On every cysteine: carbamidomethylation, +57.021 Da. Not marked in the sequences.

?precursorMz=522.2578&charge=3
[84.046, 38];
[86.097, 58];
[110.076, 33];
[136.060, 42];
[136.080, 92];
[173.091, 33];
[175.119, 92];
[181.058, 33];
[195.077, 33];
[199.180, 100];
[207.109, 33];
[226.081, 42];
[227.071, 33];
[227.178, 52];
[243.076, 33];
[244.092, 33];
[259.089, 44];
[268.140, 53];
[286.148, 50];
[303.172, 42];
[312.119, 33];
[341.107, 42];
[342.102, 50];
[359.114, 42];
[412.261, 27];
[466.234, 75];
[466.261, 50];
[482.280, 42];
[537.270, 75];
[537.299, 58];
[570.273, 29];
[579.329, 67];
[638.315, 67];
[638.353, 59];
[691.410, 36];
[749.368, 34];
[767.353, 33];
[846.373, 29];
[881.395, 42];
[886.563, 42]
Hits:
1. LIQDDVNETAYQR, probability 0.99
Mods: none
Chemical formula: C66H105N19O25
Cleavages seen: 8 of 12
Order taken from the database: Q3-V6
Ion assignments: 86.097 (imm(L/I)) | 175.119 (y1) | 199.180 (a2) | 227.178 (b2) | 286.148 (y2-NH3) | 303.172 (y2) | 359.114 (int QDD) | 466.234 (y3) | 537.270 (y4) | 638.315 (y5) | 767.353 (y6) | 881.395 (y7)

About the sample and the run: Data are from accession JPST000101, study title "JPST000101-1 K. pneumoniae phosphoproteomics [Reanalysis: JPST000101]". Derived from Klebsiella pneumoniae. Conditions of this sample: extract: phosphopeptide enrichment. The proteins underwent trypsin digestion. Analysis was carried out on TripleTOF 5600.